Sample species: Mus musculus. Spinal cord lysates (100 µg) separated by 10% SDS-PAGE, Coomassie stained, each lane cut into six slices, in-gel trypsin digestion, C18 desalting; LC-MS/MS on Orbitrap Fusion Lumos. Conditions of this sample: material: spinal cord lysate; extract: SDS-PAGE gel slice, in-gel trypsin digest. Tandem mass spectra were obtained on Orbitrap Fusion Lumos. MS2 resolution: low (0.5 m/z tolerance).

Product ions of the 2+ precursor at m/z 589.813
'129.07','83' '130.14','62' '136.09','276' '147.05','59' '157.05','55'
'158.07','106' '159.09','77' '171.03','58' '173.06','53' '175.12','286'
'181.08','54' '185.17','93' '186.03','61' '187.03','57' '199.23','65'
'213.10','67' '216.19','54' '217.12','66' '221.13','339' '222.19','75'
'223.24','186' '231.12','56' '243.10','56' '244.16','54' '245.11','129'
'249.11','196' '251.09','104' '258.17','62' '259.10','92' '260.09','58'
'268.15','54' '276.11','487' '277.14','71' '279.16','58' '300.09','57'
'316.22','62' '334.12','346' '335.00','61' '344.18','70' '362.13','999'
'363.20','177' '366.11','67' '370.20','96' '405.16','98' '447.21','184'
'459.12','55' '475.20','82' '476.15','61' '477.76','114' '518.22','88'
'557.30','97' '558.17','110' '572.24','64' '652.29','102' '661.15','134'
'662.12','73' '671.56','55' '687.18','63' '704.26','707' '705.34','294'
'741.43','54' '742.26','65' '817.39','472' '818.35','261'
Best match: (pyro)-QLHIDALETR
Match confidence: 99%
Mods: cyclisation to pyroglutamate on the N-terminus
Chemical formula: C51H83N15O17
Calculated mass: 1177.6091 Da
From protein: Sorting nexin-16 (Snx16, Q8C080)
Residues: 262-271
Species: Mus musculus
Precursor neutral mass: 1177.611 Da
Fragment annotation: 362.13 b(3), 704.26 y(6), 276.11 y(2), 817.39 y(7), 334.12 a(3), 705.34 y(6)+i, 175.12 y(1), 818.35 y(7)+i, 447.21 a(4), 363.20 b(3)+i, 661.15 b(6), 477.76 y(8)²⁺, 158.07 y(1)-NH3, 405.16 y(3), 259.10 y(2)-NH3, 518.22 y(4), 475.20 b(4), 662.12 b(6)+i, 344.18 b(3)-H2O, 258.17 y(2)-H2O, 157.05 y(1)-H2O